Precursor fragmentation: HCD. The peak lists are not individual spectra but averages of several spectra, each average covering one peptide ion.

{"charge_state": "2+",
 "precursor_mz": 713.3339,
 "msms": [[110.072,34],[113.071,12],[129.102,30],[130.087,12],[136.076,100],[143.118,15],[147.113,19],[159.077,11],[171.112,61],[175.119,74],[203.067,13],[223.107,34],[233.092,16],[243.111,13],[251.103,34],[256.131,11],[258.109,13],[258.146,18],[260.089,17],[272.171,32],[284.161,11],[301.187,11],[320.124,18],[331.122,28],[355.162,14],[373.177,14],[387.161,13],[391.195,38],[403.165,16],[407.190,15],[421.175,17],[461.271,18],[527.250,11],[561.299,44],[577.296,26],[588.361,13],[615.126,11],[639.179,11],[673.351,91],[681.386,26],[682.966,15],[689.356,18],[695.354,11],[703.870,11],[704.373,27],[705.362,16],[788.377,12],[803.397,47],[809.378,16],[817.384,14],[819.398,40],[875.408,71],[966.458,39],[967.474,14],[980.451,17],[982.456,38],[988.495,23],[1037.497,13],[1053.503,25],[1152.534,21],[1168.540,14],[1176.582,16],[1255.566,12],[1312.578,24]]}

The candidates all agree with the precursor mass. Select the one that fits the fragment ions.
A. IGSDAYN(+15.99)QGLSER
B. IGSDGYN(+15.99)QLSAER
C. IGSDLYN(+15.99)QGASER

The answer is IGSDAYN(+15.99)QGLSER, option A.

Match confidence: high, 99%
Peak annotations: 175.119: y1, 391.195: y3, 561.299: y5, 689.356: y6, 819.398: y7, 982.456: y8, 1053.503: y9, 527.250: y9^2+, 1168.540: y10, 1255.566: y11, 1312.578: y12, 171.112: b2, 258.146: b3, 373.177: b4, 355.162: b4-H2O, 143.118: a2, 260.089: int(GSD), 331.122: int(GSDA), 136.076: immonium Y